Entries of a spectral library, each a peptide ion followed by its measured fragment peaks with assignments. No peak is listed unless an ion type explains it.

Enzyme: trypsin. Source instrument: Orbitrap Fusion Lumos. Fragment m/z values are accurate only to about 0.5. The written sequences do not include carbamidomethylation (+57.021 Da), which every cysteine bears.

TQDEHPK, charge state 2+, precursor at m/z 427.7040
peak(110.08, 76) [imm(H)] peak(129.12, 21) [y1-H2O] peak(147.19, 18) [y1] peak(202.11, 3) [a2] peak(226.15, 20) [y2-H2O] peak(230.12, 24) [b2]
peak(244.15, 100) [y2] peak(345.17, 11) [b3] peak(364.17, 18) [y3-NH3] peak(381.25, 30) [y3] peak(474.18, 7) [b4] peak(510.20, 30) [y4]
peak(583.20, 6) [a5] peak(593.28, 4) [b5-H2O] peak(607.34, 4) [y5-H2O] peak(608.26, 8) [y5-NH3] peak(611.21, 10) [b5] peak(625.27, 78) [y5]
peak(735.30, 9) [y6-H2O] peak(753.33, 12) [y6]
Conf.: 99%